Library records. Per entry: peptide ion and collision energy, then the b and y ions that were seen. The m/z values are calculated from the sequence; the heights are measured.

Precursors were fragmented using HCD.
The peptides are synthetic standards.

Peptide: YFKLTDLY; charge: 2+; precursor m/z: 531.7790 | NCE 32
182.081 100 y1
295.165 13 y2
311.139 8 b2
384.700 10 b6^2
439.234 6 b3
552.318 19 b4
653.366 9 b5
752.419 28 y6
768.393 53 b6
881.477 23 b7
899.487 13 y7

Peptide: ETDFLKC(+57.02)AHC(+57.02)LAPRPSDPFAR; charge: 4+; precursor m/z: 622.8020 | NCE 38
175.119 17 y1
231.098 2 b2
246.156 2 y2
346.124 2 b3
473.249 6 y8^2
490.277 100 y4
508.589 3 y13^3
521.775 4 y9^2
557.294 6 y10^2
567.273 2 b14^3
585.612 4 y15^3
605.304 1 y5
613.836 9 y11^2
628.310 7 y16^3
628.635 7 b16^3
666.005 3 y17^3
693.851 13 y12^2
753.370 1 y19^3
762.380 8 y13^2
789.389 8 y7
797.899 8 y14^2
877.914 11 y15^2
941.962 3 y16^2

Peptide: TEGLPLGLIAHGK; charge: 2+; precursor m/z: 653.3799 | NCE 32
204.134 5 y2
231.098 38 b2
288.119 100 b3
341.193 14 y3
401.203 8 b4
412.230 14 y4
453.282 25 y9^2
509.824 1 y10^2
525.314 7 y5
638.398 2 y6
695.420 17 y7
808.504 6 y8
905.557 79 y9
1075.662 8 y11

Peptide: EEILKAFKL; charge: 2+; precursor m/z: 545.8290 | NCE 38
132.102 28 y1
259.092 100 b2
260.197 50 y2
303.702 2 y5^2
360.244 6 y6^2
372.177 22 b3
407.265 20 y3
478.302 24 y4
480.282 7 b8^2
485.261 5 b4
606.397 51 y5
684.393 13 b6
719.481 42 y6
831.461 4 b7
832.565 14 y7
959.556 4 b8
961.608 3 y8

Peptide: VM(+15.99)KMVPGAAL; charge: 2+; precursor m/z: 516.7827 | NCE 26
132.102 44 y1
203.139 63 y2
247.111 17 b2
274.176 3 y3
331.198 4 y4
375.206 6 b3
380.198 2 b7^2
415.717 37 b8^2
428.250 100 y5
451.235 47 b9^2
506.247 16 b4
527.319 6 y6
605.315 62 b5
702.368 6 b6
759.389 9 b7
786.454 20 y8
830.426 68 b8
901.463 43 b9
933.490 9 y9

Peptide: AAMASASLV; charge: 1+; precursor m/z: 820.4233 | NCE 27
231.170 12 y2
274.122 56 b3
318.202 11 y3
345.159 77 b4
432.191 88 b5
476.271 19 y5
503.228 98 b6
547.309 14 y6
590.260 100 b7
678.349 14 y7
703.344 61 b8

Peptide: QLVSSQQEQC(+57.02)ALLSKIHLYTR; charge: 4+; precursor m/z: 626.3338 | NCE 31
175.119 36 y1
242.150 46 b2
276.167 7 y2
341.218 21 b3
428.250 11 b4
439.230 29 y3
465.780 11 y7^2
492.278 11 y12^3
509.296 50 y8^2
515.282 7 b5
552.314 32 y4
565.838 75 y9^2
620.665 14 y15^3
622.380 71 y10^2
643.341 14 b6
657.898 68 y11^2
689.373 61 y5
692.362 21 y17^3
721.372 29 y18^3
737.914 100 y12^2
754.395 18 y19^3
771.400 11 b7
801.943 57 y13^2
802.457 89 y6
866.464 64 y14^2
1017.584 46 y8
1081.555 14 y18^2
1130.668 25 y9

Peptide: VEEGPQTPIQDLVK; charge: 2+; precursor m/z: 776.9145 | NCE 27
147.113 10 y1
229.118 36 b2
246.181 6 y2
358.161 10 b3
359.265 5 y3
415.182 7 b4
474.292 8 y4
512.235 1 b5
521.301 2 y9^2
569.827 47 y10^2
598.338 19 y11^2
602.351 9 y5
640.294 5 b6
662.859 21 y12^2
715.435 2 y6
727.380 7 y13^2
741.341 10 b7
812.488 100 y7
913.535 41 y8
1041.594 5 y9
1079.537 2 b10
1138.647 26 y10
1194.564 5 b11
1195.668 33 y11
1307.648 3 b12
1324.711 14 y12
1406.716 1 b13

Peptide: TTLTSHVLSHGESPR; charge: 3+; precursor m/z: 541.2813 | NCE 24
203.103 25 b2
316.187 2 b3
341.667 4 y6^2
359.204 2 y3
385.183 3 y7^2
417.234 3 b4
441.725 5 y8^2
488.246 2 y4
491.259 4 y9^2
539.288 7 b10^2
545.268 11 y5
559.789 10 y10^2
603.305 27 y11^2
632.320 2 b12^2
641.325 1 b6
653.829 67 y12^2
682.327 3 y6
710.371 100 y13^2
740.394 1 b7
760.894 6 y14^2
769.359 5 y7
853.478 2 b8
882.443 4 y8
940.510 2 b9

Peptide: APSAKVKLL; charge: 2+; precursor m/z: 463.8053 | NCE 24
132.102 6 y1
169.097 17 b2
245.186 14 y2
256.129 6 b3
327.166 3 b4
341.716 2 b7^2
373.281 4 y3
379.760 19 y7^2
398.258 46 b8^2
428.287 100 y8^2
472.349 5 y4
554.330 6 b6
600.444 7 y5
671.481 7 y6
682.425 14 b7
758.513 39 y7
795.509 8 b8
855.566 5 y8